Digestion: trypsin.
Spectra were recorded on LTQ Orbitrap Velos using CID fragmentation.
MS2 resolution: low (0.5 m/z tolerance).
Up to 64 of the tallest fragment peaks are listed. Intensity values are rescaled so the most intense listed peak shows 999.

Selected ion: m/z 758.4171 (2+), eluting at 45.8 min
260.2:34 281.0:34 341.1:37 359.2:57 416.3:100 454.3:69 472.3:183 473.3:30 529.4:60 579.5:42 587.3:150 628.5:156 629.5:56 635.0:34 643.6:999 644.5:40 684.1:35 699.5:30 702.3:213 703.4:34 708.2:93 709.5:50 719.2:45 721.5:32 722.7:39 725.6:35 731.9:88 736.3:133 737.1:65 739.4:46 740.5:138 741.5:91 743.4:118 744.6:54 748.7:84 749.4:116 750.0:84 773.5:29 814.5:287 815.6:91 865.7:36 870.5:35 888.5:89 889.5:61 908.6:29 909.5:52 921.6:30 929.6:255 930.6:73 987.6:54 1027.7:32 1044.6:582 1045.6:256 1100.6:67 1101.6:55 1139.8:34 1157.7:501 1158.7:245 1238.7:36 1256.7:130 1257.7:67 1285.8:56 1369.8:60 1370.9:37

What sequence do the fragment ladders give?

The neutral mass is 1514.820 Da for the 2+ precursor at m/z 758.4171.

y ions: C-terminus first, starting mass water plus a proton (19.018):
y2 260.2: +241.2 = a mass that would fit K/Q + L/I
y 416.3: +156.1 = a mass that would fit R, or G + V
y 529.4: +113.1 = L/I
y 628.5: +99.1 = V
y 743.4: +114.9 = D
y 814.5: +71.1 = A
y 929.6: +115.1 = D
y 1044.6: +115.0 = D
y 1157.7: +113.1 = L/I
y 1285.8: +128.1 = K/Q
The gap from the last y ion to the whole peptide (MH+) is 230.0, which corresponds to a mass that would fit D + D, or E + T, or M + V

We read the b series from the N-terminus, starting from a proton (1.007):
b 472.3: +471.3 = a stretch of undetermined residues
b 587.3: +115.0 = D
b 702.3: +115.0 = D
b 773.5: +71.2 = A
b 888.5: +115.0 = D
b 987.6: +99.1 = V
b 1100.6: +113.0 = L/I
b 1256.7: +156.1 = a mass that would fit R, or G + V
b 1369.8: +113.1 = L/I
Delta mass, final b ion to full peptide (MH+ minus water): 128.0 = K/Q

Sequence with mass gaps: [230.0](K/Q)LDDADVL[156.1]L(K/Q). Read L as L or I.

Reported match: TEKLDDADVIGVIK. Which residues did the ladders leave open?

- TE: calculated 230.090, observed 230.0
- GV: calculated 156.090, observed 156.1
Peptide mass: 1514.819 Da (calculated).

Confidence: 99%
Explained peaks: y(2) (260.2), y(4) (416.3), b(4)-H2O (454.3), b(4) (472.3), b(4) 13C (473.3), y(5) (529.4), b(5) (587.3), y(6) (628.5), y(6) 13C (629.5), y(12)(2+) (643.6), b(6) (702.3), b(6) 13C (703.4), y(13)(2+) (708.2), y(7) (743.4), y(7) 13C (744.6), precursor-H2O(2+) (749.4), b(7) (773.5), y(8) (814.5), y(8) 13C (815.6), b(8)-H2O (870.5), b(8) (888.5), b(8) 13C (889.5), y(9) (929.6), y(9) 13C (930.6), b(9) (987.6), y(10) (1044.6), y(10) 13C (1045.6), b(10) (1100.6), b(10) 13C (1101.6), y(11) (1157.7), y(11) 13C (1158.7), b(12)-H2O (1238.7), b(12) (1256.7), b(12) 13C (1257.7), y(12) (1285.8), b(13) (1369.8), b(13) 13C (1370.9)